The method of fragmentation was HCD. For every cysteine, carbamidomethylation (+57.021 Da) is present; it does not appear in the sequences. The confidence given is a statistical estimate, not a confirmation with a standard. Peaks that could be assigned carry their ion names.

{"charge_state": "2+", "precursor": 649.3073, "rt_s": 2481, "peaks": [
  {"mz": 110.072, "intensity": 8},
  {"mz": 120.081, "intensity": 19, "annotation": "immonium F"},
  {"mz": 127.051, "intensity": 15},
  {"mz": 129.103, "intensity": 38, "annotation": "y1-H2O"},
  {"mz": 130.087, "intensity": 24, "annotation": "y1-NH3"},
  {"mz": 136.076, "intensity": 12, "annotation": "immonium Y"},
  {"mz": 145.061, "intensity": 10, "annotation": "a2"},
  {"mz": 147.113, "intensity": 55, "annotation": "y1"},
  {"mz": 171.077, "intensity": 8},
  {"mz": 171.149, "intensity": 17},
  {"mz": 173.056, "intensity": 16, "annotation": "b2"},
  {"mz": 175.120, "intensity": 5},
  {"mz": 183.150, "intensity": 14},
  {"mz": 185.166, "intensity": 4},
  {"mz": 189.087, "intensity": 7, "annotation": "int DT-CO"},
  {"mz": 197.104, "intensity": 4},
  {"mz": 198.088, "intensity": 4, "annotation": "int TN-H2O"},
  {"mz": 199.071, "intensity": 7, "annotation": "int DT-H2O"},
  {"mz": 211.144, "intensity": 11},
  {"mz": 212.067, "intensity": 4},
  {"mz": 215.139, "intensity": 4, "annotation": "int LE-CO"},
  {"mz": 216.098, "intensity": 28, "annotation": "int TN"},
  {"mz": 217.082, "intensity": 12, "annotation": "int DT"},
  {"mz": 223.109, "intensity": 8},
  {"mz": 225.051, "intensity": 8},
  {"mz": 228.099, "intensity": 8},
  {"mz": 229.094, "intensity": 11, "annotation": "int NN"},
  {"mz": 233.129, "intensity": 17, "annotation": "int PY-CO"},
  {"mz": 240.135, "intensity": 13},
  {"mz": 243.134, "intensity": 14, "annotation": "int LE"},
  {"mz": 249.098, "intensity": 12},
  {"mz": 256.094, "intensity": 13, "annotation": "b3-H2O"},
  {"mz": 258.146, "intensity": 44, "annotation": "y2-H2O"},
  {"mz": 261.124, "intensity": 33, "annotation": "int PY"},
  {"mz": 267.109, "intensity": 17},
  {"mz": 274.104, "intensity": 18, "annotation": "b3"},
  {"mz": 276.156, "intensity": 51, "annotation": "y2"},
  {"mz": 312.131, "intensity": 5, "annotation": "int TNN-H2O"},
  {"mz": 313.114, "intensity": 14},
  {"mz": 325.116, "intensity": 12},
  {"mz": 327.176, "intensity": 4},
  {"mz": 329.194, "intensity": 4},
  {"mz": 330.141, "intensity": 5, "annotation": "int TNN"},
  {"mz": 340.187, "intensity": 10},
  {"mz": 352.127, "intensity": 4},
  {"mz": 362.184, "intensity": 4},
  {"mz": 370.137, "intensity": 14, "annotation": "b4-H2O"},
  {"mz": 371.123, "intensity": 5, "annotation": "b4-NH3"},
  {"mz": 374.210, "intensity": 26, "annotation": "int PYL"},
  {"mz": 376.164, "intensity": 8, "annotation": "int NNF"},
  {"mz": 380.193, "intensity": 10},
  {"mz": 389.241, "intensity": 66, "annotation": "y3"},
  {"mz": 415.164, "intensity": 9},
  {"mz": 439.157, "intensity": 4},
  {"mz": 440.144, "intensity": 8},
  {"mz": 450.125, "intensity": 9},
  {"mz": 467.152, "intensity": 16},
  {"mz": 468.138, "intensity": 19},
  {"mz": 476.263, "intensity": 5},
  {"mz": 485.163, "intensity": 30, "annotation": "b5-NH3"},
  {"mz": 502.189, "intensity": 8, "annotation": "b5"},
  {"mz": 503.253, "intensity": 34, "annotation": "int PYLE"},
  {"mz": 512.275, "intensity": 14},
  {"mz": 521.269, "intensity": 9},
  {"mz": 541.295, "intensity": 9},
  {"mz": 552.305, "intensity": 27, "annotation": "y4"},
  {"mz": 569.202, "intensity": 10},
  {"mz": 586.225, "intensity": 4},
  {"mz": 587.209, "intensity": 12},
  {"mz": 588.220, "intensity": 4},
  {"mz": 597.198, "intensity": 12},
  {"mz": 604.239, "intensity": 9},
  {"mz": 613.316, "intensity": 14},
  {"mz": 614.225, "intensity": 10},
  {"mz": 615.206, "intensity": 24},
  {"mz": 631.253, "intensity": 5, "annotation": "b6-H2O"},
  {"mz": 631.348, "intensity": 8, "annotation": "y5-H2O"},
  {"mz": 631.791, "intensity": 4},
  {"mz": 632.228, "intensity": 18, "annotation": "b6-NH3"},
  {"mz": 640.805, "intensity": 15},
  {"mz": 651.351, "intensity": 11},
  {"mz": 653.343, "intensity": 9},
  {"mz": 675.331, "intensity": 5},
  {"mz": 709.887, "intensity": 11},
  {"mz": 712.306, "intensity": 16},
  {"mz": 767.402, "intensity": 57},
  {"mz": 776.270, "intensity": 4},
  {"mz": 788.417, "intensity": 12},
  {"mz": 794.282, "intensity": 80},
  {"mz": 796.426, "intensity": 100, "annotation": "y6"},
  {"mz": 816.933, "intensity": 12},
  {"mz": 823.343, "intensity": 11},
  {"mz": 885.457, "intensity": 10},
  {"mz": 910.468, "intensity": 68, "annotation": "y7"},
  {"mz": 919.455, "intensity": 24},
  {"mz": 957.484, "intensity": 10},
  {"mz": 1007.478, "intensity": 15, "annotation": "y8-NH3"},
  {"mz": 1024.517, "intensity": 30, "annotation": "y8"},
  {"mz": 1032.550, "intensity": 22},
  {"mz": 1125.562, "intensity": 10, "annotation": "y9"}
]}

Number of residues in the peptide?
The peptide is 11 residues long.

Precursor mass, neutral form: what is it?
Neutral mass = 2 × (m/z − 1.00728) = 1296.600 Da.

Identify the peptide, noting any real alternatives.
GDTNNFPYLEK
Posterior probability: 99%

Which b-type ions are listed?
b2, b3 and b5.

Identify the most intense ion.
It is y6 at m/z 796.426: the last 6 residues (FPYLEK), charge 1+.